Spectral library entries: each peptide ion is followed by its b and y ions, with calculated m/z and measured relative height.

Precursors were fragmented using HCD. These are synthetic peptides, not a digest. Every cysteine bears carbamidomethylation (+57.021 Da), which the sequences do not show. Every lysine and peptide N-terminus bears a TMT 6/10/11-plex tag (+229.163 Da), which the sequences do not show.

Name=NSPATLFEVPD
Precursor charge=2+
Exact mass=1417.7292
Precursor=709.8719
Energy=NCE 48
|m/z|norm. int.|label|
|---:|---:|---:|
|231.098|999|y2|
|344.213|370|b1|
|431.245|589|b2|
|528.298|40|b3|
|599.335|360|b4|
|700.383|669|b5|
|813.467|270|b6|
|960.535|50|b7|

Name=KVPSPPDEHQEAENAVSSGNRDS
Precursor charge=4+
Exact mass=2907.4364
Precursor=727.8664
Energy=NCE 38
|m/z|norm. int.|label|
|---:|---:|---:|
|294.218|160|b1++|
|343.752|210|b2++|
|392.278|30|b3++|
|435.794|170|b4++|
|482.610|220|b9+++|
|525.296|509|b10+++|
|548.242|90|y5|
|568.310|549|b11+++|
|587.428|120|b1|
|590.361|999|b7++|
|591.989|320|b12+++|
|635.004|190|b13+++|
|635.274|120|y6|
|654.882|849|b8++|
|673.018|160|b14+++|
|686.497|110|b2|
|696.697|140|b15+++|
|722.306|549|y7|
|723.411|380|b9++|
|787.441|70|b10++|
|821.375|280|y8|
|851.962|30|b11++|
|870.581|100|b4|
|887.480|30|b12++|
|892.412|170|y9|
|1006.455|180|y10|
|1135.497|90|y11|
|1206.535|140|y12|
|1335.577|100|y13|

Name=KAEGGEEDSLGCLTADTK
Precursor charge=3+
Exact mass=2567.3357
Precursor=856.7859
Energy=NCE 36
|m/z|norm. int.|label|
|---:|---:|---:|
|294.218|20|b1++|
|329.736|20|b2++|
|376.276|180|y1|
|394.258|90|b3++|
|422.768|20|b4++|
|451.279|30|b5++|
|477.323|599|y2|
|515.800|130|b6++|
|580.322|140|b7++|
|587.428|70|b1|
|592.350|310|y3|
|637.835|999|b8++|
|658.465|30|b2|
|663.387|390|y4|
|681.351|689|b9++|
|737.893|230|b10++|
|764.435|619|y5|
|766.404|340|b11++|
|787.508|60|b3|
|844.529|20|b4|
|846.419|270|b12++|
|877.519|210|y6|
|901.551|20|b5|
|902.961|70|b13++|
|953.485|40|b14++|
|989.004|10|b15++|
|1030.593|60|b6|
|1037.550|130|y7|
|1046.517|40|b16++|
|1094.571|310|y8|
|1159.636|50|b7|
|1207.655|100|y9|
|1274.663|150|b8|
|1294.687|60|y10|
|1361.695|100|b9|
|1409.714|20|y11|
|1474.779|60|b10|
|1531.800|70|b11|
|1538.757|20|y12|
|1691.831|20|b12|

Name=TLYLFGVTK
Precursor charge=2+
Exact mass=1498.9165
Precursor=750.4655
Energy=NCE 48
|m/z|norm. int.|label|
|---:|---:|---:|
|331.218|999|b1|
|376.276|300|y1|
|444.302|859|b2|
|477.323|280|y2|
|576.392|60|y3|
|607.365|629|b3|
|633.413|160|y4|
|720.449|210|b4|
|780.482|110|y5|
|867.518|80|b5|
|893.566|30|y6|
|924.539|90|b6|
|1056.629|20|y7|

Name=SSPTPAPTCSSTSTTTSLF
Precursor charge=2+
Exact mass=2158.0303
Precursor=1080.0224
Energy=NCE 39
|m/z|norm. int.|label|
|---:|---:|---:|
|166.086|10|y1|
|279.170|20|y2|
|317.202|90|b1|
|404.234|230|b2|
|501.287|10|b3|
|602.335|559|b4|
|699.387|20|b5|
|770.425|999|b6|
|968.525|140|b8|
|1128.556|80|b9|
|1215.588|70|b10|
|1302.620|50|b11|
|1403.667|30|b12|
|1490.699|20|b13|
|1591.747|10|b14|

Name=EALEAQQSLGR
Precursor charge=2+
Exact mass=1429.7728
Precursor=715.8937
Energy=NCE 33
|m/z|norm. int.|label|
|---:|---:|---:|
|175.119|490|y1|
|232.140|160|y2|
|345.224|130|y3|
|359.213|999|b1|
|430.250|649|b2|
|432.257|190|y4|
|543.334|470|b3|
|560.315|120|y5|
|672.377|899|b4|
|688.374|120|y6|
|743.414|460|b5|
|759.411|609|y7|
|871.472|310|b6|
|888.453|280|y8|
|999.531|120|b7|
|1001.537|210|y9|
|1072.575|410|y10|
|1086.563|120|b8|
|1199.647|30|b9|
|1256.668|80|b10|

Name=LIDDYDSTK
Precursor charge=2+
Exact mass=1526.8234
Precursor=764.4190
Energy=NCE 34
|m/z|norm. int.|label|
|---:|---:|---:|
|343.254|999|b1|
|376.276|400|y1|
|456.338|320|b2|
|477.323|140|y2|
|564.355|839|y3|
|571.365|559|b3|
|679.382|120|y4|
|686.392|500|b4|
|842.446|290|y5|
|849.456|50|b5|
|957.473|210|y6|
|964.482|270|b6|
|1051.515|30|b7|
|1072.500|130|y7|
|1152.562|20|b8|
|1185.584|120|y8|

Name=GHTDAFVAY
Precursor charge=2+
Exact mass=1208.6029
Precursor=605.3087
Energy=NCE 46
|m/z|norm. int.|label|
|---:|---:|---:|
|182.081|100|y1|
|253.118|20|y2|
|287.192|60|b1|
|320.666|999|b4++|
|356.185|190|b5++|
|424.251|200|b2|
|525.298|30|b3|
|640.325|519|b4|
|711.362|160|b5|
|858.431|20|b6|

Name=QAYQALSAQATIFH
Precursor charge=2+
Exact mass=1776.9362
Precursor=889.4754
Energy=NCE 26
|m/z|norm. int.|label|
|---:|---:|---:|
|156.077|969|y1|
|303.145|999|y2|
|358.229|140|b1|
|416.229|180|y3|
|429.266|100|b2|
|517.277|130|y4|
|588.314|100|y5|
|592.329|120|b3|
|716.373|50|y6|
|720.388|170|b4|
|787.410|50|y7|
|791.425|240|b5|
|874.442|70|y8|
|904.509|450|b6|
|987.526|30|y9|
|991.541|180|b7|
|1058.563|20|y10|
|1062.578|200|b8|
|1186.621|20|y11|
|1190.637|150|b9|
|1261.674|130|b10|
|1349.685|20|y12|
|1362.721|160|b11|
|1420.722|20|y13|
|1475.806|110|b12|
|1622.874|140|b13|